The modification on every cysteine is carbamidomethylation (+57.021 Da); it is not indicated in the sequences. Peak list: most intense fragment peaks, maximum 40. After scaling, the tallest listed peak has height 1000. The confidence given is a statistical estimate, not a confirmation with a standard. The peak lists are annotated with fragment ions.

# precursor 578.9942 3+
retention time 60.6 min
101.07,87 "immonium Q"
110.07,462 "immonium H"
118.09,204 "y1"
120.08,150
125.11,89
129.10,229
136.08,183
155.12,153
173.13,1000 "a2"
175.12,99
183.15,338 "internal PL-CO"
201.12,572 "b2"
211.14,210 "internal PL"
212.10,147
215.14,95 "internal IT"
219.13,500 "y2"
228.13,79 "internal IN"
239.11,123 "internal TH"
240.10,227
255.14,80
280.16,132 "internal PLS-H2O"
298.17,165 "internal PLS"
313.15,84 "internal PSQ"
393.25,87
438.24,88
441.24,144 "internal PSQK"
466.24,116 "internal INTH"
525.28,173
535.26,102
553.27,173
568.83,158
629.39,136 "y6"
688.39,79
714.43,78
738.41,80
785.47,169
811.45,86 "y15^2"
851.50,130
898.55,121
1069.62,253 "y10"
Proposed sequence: LSINTHPSQKPLSITV - 0.90
Modifications: none
Elemental formula: C77H131N21O24
Matched intensity: 63%
Protein: Complement C3 (C3, P01024)
Residues: 409-424
Organism: Homo sapiens
Order not shown by the fragments: I3-H6, P7-K10, P11-I14

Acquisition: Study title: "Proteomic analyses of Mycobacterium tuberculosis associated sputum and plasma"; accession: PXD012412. Species in the dataset: Mycobacterium tuberculosis and Homo sapiens. Experimental condition: extract: FASP tryptic digest. The proteins were cleaved with trypsin. These are HCD spectra acquired on Q Exactive.